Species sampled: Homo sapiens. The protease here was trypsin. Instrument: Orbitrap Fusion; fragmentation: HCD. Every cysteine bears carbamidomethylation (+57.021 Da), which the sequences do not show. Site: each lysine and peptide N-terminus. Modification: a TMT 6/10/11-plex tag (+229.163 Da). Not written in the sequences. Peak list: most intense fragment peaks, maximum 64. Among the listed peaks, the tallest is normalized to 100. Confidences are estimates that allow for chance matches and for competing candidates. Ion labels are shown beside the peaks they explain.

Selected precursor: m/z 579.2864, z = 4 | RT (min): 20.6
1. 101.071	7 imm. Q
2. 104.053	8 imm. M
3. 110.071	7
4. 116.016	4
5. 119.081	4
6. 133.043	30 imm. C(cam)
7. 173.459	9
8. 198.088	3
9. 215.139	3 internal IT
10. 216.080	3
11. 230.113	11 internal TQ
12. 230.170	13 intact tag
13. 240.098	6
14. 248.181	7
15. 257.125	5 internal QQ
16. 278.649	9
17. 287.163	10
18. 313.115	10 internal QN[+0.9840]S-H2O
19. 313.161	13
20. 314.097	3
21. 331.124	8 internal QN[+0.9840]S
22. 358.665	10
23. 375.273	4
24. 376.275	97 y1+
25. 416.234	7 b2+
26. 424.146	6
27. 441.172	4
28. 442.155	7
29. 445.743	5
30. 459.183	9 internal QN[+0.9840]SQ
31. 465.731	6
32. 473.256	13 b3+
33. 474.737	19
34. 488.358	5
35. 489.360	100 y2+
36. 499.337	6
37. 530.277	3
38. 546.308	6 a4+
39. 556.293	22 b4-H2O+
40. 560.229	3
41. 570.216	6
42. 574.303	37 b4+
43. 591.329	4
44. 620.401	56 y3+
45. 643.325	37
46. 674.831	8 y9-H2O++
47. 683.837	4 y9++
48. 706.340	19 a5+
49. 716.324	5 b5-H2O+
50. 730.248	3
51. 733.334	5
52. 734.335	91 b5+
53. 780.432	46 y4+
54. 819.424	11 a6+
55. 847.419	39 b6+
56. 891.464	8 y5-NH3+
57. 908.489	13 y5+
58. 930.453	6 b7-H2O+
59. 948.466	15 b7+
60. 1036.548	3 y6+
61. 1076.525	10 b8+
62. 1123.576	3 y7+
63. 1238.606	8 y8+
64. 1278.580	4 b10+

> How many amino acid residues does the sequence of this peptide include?
Peptide length = 16 residues.

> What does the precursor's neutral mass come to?
Using (m/z − 1.00728) × 4, the mass is 2313.116 Da.

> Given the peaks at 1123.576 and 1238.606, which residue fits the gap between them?
Here the gap is 115.030, a match for asparagine (N) with deamidation with its residue mass of 115.027.

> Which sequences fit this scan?
GEGTCITQN[+0.9840]SQQCMLK
Probability: 0.98

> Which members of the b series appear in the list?
b2, b3, b4, b5, b6, b7, b8 and b10.